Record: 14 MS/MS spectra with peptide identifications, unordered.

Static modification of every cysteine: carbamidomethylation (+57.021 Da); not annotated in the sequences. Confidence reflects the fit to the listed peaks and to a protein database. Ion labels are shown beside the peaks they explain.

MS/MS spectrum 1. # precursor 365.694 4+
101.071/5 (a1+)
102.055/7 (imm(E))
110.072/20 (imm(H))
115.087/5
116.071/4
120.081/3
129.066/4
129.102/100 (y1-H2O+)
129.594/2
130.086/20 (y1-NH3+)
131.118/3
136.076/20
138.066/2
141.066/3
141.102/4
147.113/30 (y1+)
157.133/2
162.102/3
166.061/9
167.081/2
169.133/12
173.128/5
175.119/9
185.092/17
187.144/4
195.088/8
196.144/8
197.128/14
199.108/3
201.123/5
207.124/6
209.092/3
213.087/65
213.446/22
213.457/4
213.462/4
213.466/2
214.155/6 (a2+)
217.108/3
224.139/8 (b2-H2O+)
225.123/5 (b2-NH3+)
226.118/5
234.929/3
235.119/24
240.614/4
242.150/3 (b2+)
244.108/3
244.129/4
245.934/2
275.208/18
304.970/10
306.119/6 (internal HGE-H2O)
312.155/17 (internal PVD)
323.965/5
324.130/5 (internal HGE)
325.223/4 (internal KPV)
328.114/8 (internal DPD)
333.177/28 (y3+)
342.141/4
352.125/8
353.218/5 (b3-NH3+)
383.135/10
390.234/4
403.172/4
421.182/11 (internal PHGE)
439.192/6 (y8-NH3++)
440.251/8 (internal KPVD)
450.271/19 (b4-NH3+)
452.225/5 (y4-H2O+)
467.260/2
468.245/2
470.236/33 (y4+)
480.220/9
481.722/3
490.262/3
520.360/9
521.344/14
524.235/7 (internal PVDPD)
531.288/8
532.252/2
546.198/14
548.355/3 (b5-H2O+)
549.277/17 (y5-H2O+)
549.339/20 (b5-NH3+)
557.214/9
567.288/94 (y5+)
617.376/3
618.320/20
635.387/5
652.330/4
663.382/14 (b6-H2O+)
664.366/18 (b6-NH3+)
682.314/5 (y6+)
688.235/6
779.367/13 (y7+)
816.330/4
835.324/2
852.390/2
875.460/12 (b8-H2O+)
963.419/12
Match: QLKPVDPDPHGEK
Match confidence: very high, 99%
Also possible: nothing close
Mods: none
Calculated monoisotopic mass: 1458.7467 Da
Matched intensity: 53%
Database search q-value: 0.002
Observed mass: 1458.747 Da

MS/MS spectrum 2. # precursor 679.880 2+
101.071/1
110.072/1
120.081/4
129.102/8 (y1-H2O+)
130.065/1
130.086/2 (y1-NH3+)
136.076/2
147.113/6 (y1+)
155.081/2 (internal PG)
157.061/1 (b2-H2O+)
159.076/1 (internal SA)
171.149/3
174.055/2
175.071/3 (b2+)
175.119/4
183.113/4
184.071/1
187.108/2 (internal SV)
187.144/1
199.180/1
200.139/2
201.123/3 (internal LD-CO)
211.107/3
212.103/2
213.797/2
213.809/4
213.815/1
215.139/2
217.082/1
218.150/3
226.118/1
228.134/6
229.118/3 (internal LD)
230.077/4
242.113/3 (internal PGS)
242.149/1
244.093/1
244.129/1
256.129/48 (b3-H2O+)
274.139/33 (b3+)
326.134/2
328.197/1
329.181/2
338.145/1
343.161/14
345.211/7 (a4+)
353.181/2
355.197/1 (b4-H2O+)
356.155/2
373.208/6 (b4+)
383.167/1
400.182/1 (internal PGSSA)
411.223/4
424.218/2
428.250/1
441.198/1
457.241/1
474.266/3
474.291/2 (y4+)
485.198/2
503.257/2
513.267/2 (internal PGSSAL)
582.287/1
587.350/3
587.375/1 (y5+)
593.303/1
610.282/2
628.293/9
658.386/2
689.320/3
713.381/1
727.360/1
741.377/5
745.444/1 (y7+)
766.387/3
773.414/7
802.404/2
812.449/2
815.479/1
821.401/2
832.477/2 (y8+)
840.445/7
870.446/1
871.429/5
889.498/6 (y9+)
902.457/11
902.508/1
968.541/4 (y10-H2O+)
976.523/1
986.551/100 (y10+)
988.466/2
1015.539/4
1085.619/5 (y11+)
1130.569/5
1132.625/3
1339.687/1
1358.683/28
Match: SSVVPGSSALDLVK
Match confidence: very high, 99%
Also possible: nothing close
Mods: none
Calculated monoisotopic mass: 1357.7453 Da
Matched intensity: 54%
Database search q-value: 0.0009
Observed mass: 1357.745 Da

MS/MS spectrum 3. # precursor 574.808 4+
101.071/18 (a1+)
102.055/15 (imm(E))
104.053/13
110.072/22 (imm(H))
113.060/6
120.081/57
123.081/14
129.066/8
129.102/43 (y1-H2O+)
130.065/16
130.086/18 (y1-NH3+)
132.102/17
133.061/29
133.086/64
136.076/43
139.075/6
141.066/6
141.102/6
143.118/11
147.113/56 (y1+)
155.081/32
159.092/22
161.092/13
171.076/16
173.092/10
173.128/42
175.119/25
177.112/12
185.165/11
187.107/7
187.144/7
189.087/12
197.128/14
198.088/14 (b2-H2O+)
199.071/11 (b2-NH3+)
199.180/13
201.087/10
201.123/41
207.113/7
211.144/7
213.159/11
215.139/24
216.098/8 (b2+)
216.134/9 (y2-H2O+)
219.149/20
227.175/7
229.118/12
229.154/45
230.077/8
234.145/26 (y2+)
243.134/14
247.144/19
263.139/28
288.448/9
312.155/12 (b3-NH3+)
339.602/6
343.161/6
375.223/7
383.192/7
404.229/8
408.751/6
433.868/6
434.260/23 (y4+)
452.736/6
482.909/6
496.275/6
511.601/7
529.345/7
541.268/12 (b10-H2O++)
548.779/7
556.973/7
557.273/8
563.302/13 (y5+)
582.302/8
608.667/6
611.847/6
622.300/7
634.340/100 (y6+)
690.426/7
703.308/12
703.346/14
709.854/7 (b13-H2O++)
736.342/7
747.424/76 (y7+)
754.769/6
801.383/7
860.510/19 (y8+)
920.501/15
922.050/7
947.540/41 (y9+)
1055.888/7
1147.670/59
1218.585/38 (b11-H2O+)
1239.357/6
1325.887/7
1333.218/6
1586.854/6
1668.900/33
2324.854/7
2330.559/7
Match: QSIEAEGLRDHLSLLAESLSK
Match confidence: high, 90%
Also possible: nothing close
Mods: none
Calculated monoisotopic mass: 2295.2070 Da
Matched intensity: 34%
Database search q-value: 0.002
Observed mass: 2295.203 Da

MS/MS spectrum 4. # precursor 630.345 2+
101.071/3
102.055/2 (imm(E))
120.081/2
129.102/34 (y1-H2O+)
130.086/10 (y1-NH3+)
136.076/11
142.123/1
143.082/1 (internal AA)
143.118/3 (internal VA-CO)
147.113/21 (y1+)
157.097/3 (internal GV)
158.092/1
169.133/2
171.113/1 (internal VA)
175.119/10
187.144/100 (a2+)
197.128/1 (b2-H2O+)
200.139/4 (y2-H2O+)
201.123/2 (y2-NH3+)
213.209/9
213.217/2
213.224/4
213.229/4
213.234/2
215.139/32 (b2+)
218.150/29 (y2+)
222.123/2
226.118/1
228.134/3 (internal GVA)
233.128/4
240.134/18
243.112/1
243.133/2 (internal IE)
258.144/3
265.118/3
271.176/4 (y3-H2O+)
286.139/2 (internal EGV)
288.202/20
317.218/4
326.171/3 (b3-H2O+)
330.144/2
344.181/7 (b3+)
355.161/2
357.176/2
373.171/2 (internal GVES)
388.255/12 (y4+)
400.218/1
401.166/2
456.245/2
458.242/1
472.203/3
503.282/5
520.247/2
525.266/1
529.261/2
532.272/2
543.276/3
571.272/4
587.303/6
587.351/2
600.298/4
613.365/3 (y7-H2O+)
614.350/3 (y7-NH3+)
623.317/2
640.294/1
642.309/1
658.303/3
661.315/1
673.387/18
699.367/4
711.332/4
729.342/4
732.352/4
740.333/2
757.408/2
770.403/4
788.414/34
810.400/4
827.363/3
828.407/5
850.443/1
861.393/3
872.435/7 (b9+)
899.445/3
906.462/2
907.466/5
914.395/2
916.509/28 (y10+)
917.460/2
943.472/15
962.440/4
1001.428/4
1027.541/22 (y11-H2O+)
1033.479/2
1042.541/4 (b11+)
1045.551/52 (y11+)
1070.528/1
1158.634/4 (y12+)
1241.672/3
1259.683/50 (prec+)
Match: TIEGVESVGVAAK
Match confidence: very high, 98%
Also possible: nothing close
Mods: none
Calculated monoisotopic mass: 1258.6769 Da
Matched intensity: 60%
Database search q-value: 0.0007
Observed mass: 1258.675 Da

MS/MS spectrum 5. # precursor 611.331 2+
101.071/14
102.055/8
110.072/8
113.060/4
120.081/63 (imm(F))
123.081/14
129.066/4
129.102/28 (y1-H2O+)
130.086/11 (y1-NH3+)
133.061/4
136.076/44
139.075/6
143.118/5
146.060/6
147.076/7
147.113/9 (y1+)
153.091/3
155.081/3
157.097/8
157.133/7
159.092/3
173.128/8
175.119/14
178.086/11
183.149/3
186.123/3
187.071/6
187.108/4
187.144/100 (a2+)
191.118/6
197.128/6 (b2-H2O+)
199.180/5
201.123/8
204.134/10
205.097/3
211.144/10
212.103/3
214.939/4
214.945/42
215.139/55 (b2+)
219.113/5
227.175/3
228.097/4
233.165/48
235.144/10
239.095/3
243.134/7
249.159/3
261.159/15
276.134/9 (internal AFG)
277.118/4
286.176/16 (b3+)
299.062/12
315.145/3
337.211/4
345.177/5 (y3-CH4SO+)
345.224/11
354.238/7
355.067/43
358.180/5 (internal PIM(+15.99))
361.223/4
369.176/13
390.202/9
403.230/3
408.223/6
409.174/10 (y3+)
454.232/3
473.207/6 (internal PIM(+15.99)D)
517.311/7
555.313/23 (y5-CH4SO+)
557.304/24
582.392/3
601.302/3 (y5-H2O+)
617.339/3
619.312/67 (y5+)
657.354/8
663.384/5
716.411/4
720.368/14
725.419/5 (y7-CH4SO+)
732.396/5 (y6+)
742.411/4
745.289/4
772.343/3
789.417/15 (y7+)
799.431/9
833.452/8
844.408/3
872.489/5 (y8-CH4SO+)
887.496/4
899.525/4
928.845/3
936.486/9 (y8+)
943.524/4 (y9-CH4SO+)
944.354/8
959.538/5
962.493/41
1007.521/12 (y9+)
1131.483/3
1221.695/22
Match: TLAFGIPIM(+15.99)DK
Match confidence: very high, 99%
Also possible: nothing close
Mods: oxidation on M9
Calculated monoisotopic mass: 1220.6475 Da
Matched intensity: 40%
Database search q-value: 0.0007
Observed mass: 1220.647 Da

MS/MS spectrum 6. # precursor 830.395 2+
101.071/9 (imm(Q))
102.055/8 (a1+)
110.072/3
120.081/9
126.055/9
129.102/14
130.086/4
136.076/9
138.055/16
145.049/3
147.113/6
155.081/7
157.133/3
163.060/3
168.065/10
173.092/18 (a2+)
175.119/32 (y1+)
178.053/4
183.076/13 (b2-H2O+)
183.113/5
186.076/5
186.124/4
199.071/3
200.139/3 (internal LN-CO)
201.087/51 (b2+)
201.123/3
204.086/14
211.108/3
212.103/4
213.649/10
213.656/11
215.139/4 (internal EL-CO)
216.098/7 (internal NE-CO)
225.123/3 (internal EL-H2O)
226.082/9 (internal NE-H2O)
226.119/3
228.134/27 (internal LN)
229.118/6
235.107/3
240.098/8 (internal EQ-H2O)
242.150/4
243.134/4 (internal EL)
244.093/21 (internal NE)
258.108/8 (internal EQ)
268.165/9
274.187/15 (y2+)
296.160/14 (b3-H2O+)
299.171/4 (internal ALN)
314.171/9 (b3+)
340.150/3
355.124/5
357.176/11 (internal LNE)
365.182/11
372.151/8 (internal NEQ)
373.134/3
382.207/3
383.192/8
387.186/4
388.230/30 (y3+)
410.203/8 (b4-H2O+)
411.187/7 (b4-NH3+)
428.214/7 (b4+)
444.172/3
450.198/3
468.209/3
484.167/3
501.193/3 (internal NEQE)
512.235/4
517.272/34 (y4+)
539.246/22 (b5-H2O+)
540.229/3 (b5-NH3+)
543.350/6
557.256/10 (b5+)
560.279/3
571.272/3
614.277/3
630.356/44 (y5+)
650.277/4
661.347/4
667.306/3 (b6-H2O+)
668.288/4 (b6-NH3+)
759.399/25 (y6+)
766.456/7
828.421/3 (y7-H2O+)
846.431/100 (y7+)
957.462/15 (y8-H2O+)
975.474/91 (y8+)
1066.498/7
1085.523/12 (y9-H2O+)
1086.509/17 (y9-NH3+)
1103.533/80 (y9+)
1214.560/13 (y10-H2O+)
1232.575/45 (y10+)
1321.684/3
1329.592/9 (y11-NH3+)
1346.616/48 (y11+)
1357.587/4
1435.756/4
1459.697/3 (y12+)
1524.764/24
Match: EALNEQESELENVR
Match confidence: very high, 99%
Also possible: nothing close
Mods: none
Calculated monoisotopic mass: 1658.7748 Da
Matched intensity: 75%
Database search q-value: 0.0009
Observed mass: 1658.775 Da

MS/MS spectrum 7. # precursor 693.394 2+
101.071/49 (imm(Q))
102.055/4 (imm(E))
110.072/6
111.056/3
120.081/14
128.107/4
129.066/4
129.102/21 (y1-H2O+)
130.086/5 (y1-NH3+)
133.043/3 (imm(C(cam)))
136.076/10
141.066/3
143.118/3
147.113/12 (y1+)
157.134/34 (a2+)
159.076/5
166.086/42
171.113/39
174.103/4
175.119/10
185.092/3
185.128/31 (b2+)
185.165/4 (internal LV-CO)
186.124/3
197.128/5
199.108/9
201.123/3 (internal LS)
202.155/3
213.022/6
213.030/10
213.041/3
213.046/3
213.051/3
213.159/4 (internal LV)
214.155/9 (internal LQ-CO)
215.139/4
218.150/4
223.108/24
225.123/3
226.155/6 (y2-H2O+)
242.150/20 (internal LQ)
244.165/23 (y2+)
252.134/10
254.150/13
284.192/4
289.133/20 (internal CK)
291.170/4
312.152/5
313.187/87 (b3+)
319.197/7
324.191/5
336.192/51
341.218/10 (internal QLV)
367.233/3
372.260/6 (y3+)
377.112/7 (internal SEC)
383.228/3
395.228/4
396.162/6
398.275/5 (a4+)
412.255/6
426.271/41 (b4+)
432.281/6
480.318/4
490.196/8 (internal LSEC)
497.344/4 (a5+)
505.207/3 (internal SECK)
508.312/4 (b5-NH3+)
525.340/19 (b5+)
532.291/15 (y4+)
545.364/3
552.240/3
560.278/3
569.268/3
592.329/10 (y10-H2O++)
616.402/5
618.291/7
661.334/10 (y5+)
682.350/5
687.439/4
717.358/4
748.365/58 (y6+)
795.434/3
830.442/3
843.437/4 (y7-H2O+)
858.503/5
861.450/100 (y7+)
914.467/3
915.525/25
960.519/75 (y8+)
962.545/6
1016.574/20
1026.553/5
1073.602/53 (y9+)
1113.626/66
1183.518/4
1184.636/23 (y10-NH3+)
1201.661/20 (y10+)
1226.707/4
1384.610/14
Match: ALQLVLSECKPK
Match confidence: very high, 99%
Also possible: nothing close
Mods: only the fixed ones
Calculated monoisotopic mass: 1384.7748 Da
Matched intensity: 59%
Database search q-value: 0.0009
Observed mass: 1384.773 Da

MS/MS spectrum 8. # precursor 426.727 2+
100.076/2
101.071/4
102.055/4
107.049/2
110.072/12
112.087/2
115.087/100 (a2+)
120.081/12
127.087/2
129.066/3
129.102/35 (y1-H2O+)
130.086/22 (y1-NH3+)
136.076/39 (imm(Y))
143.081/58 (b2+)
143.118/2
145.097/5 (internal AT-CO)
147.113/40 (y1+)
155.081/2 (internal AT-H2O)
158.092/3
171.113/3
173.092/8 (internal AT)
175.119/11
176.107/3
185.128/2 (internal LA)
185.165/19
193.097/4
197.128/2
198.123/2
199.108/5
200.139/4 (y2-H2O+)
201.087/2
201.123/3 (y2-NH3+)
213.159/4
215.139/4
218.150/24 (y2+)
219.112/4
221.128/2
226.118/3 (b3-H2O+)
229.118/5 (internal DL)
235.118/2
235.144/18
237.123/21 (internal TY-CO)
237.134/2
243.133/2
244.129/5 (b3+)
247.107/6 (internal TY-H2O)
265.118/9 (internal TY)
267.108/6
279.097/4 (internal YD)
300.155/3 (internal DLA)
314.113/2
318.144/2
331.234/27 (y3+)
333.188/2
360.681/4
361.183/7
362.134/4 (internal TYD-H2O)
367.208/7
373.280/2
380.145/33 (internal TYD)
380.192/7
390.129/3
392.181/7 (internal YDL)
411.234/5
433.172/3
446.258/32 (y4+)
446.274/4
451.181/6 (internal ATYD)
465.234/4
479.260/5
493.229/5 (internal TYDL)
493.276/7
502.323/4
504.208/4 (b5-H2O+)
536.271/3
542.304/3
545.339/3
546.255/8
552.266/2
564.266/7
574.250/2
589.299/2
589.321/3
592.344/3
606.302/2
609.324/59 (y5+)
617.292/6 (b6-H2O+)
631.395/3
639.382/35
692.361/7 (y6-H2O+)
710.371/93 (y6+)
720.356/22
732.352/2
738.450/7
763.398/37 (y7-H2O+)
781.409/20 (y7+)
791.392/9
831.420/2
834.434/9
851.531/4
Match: AATYDLAK
Match confidence: very high, 99%
Also possible: nothing close
Mods: none
Calculated monoisotopic mass: 851.4389 Da
Matched intensity: 68%
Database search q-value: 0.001
Observed mass: 851.439 Da

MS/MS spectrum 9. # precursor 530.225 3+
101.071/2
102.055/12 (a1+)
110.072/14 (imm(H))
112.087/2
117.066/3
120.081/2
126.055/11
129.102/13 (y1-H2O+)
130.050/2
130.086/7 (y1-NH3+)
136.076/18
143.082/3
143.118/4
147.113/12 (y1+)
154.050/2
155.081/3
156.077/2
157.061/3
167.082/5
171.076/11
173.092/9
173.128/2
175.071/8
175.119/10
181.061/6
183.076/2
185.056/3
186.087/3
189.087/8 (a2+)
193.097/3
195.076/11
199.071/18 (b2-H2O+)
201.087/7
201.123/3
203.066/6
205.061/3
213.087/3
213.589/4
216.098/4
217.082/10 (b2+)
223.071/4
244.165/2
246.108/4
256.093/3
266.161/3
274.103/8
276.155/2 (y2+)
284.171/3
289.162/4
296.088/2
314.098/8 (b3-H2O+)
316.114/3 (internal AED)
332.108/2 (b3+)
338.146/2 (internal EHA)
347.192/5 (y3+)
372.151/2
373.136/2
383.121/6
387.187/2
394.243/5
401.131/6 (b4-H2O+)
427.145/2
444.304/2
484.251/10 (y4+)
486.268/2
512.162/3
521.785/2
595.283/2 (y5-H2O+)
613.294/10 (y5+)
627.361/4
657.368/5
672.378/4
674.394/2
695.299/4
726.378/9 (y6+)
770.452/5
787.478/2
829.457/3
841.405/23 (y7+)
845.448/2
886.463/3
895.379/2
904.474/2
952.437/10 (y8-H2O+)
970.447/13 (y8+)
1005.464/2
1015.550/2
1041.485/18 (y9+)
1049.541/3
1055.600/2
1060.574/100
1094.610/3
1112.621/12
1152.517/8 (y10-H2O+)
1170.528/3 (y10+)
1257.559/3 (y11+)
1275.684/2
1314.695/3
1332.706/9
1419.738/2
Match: ESDSEAEDIEHAEK
Match confidence: very high, 99%
Also possible: nothing close
Mods: none
Calculated monoisotopic mass: 1587.6536 Da
Matched intensity: 37%
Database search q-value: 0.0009
Observed mass: 1587.653 Da

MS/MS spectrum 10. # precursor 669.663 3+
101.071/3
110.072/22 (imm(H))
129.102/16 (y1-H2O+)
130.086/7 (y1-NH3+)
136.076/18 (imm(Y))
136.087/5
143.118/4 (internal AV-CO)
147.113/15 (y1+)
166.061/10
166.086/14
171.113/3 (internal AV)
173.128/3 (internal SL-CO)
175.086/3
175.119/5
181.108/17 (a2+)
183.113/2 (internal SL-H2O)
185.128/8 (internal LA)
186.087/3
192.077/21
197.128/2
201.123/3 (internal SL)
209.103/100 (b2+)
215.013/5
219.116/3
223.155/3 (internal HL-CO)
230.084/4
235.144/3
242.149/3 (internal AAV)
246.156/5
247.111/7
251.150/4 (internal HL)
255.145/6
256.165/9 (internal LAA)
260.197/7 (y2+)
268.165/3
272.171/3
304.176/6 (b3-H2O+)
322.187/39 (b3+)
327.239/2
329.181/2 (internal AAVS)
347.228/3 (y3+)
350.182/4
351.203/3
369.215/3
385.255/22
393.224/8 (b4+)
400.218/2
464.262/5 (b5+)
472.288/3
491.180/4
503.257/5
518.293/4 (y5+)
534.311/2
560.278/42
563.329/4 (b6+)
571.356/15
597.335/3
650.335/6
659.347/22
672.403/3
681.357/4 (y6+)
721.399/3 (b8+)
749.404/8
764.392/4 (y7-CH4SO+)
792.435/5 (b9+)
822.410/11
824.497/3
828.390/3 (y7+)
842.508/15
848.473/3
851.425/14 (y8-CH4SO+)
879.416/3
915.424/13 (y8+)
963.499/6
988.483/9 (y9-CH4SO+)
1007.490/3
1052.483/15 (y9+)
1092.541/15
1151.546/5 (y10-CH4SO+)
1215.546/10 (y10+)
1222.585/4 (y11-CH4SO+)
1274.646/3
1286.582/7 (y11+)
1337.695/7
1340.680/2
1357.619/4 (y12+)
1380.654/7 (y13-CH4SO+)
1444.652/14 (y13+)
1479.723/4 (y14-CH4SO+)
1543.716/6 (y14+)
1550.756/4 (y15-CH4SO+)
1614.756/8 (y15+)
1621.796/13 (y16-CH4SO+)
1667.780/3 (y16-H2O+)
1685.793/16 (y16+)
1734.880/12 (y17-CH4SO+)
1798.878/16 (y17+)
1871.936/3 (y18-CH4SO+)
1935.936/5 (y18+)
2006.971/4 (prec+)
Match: AHLAAVSAAYHSM(+15.99)YGNSLK
Match confidence: very high, 99%
Also possible: nothing close
Mods: oxidation on M13
Calculated monoisotopic mass: 2005.9680 Da
Matched intensity: 62%
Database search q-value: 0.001
Observed mass: 2005.967 Da

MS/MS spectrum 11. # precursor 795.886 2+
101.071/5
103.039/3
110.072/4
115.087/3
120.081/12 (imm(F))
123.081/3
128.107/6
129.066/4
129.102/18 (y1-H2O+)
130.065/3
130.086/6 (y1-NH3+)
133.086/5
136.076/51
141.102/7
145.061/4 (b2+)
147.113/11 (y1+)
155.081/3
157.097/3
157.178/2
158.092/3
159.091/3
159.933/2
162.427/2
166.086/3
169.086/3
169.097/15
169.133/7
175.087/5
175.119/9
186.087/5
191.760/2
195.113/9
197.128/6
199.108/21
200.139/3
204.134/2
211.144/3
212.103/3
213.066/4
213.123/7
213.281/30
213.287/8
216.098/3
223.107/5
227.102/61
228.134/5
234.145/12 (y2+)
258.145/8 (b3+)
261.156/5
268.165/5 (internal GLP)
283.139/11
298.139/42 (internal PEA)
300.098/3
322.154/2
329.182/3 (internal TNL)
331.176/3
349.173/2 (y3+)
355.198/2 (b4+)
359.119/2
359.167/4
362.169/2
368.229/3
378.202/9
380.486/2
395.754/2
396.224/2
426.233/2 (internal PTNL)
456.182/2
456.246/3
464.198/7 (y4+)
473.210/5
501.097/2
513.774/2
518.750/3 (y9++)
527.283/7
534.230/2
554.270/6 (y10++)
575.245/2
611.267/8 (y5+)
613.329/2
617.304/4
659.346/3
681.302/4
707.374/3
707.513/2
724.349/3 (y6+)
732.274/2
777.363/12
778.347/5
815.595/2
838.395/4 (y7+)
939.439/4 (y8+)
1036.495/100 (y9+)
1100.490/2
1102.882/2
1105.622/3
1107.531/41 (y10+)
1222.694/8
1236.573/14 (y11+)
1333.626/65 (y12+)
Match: SGLPEAPTNLFDDSK
Match confidence: very high, 99%
Also possible: nothing close
Mods: none
Calculated monoisotopic mass: 1589.7573 Da
Matched intensity: 45%
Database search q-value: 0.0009
Observed mass: 1589.757 Da

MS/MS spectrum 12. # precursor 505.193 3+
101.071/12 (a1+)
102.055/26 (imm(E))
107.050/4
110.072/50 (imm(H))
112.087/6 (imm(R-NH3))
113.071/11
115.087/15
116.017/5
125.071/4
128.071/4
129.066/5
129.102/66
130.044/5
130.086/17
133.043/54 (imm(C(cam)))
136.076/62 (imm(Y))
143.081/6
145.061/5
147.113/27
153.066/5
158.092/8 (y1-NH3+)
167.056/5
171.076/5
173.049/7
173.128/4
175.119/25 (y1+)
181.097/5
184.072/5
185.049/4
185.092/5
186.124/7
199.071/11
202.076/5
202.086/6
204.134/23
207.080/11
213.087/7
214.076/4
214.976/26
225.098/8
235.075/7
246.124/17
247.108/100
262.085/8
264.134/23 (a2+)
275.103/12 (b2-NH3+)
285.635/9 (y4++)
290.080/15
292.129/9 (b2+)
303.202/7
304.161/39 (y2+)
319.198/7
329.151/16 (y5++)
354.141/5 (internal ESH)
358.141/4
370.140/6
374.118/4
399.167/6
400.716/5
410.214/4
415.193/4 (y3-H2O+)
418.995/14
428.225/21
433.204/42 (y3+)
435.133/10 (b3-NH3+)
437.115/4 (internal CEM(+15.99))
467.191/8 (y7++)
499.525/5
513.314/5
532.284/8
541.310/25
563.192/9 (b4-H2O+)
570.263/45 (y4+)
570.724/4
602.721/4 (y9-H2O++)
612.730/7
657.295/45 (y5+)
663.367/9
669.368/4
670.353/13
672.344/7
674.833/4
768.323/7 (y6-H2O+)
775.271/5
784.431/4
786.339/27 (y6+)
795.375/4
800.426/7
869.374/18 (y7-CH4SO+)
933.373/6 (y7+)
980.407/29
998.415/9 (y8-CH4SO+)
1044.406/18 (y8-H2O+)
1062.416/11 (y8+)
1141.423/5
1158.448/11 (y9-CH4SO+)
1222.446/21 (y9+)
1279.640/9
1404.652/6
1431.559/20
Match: QYCEM(+15.99)ESHEER
Match confidence: very high, 99%
Also possible: nothing close
Mods: oxidation on M5
Calculated monoisotopic mass: 1512.5609 Da
Matched intensity: 47%
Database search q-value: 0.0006
Observed mass: 1512.557 Da

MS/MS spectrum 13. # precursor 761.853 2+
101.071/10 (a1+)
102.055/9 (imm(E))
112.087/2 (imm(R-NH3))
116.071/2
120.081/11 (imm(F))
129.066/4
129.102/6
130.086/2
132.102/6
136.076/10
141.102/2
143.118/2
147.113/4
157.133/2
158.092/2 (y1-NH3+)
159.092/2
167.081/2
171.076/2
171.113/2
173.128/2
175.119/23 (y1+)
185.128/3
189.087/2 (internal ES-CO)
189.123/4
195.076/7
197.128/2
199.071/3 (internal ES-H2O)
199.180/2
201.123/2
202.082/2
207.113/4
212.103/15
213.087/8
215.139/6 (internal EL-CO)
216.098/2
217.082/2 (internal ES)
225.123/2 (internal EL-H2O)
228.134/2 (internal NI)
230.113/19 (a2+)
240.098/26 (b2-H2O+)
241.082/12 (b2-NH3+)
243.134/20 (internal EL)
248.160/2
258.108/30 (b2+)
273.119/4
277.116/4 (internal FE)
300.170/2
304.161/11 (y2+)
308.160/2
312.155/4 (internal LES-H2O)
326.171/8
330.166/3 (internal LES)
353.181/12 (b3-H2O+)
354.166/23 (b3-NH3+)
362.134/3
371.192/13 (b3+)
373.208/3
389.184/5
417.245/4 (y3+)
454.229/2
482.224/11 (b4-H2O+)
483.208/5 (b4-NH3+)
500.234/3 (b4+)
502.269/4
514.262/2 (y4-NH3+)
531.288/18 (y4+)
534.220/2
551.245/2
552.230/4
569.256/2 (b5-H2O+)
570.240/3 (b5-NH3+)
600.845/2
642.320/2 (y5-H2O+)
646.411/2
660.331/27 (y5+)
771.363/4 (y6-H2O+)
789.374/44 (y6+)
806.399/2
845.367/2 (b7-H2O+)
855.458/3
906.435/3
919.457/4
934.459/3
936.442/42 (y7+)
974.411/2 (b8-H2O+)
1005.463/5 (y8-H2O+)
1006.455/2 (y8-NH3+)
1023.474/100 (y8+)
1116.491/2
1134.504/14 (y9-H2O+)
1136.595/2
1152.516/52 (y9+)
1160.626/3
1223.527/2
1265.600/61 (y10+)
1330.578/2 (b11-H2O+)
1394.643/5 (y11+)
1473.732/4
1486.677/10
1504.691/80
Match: QELESFEENIER
Match confidence: very high, 99%
Also possible: nothing close
Mods: none
Calculated monoisotopic mass: 1521.6947 Da
Matched intensity: 72%
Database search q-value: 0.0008
Observed mass: 1521.691 Da

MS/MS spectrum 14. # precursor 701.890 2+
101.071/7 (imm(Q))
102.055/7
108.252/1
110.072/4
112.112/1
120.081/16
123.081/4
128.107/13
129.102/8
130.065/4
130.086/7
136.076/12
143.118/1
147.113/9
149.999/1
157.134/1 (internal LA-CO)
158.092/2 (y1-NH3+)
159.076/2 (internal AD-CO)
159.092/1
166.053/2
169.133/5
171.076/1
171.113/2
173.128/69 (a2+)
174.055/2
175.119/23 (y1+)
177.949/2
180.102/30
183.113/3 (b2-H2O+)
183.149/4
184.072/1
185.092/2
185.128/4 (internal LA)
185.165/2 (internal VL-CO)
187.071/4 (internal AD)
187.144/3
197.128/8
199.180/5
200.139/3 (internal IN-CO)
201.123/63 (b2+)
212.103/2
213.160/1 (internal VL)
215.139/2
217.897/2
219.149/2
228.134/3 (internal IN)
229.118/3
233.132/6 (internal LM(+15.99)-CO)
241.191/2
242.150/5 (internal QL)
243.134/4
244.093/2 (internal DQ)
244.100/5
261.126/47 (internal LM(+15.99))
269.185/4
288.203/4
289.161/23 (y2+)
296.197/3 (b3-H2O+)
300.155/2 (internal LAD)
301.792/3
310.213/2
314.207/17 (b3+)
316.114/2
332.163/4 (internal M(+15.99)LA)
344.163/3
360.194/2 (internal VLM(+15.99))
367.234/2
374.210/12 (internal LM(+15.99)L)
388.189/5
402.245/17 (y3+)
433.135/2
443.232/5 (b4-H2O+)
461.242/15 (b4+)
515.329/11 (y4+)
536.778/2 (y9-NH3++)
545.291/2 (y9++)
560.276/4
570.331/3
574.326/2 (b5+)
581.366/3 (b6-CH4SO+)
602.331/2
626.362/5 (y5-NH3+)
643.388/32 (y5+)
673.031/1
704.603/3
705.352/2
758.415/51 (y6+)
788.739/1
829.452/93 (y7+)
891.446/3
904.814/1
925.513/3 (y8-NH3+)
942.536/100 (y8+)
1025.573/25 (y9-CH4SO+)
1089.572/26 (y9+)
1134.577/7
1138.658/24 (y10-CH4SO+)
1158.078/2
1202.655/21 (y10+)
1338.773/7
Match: TVLM(+15.99)LADQLINR
Match confidence: very high, 99%
Also possible: nothing close
Mods: oxidation on M4
Calculated monoisotopic mass: 1401.7650 Da
Matched intensity: 76%
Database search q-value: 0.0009
Observed mass: 1401.765 Da

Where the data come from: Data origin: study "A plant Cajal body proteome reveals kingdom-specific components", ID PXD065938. Sample: Nicotiana benthamiana. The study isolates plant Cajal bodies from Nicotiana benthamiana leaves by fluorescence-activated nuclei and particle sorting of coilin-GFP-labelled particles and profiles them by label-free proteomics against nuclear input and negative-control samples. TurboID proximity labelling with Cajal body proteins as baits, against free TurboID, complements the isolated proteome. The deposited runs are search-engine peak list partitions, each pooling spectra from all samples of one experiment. The digestion used trypsin. The software merged each recognised isotope cluster into one peak at charge 1.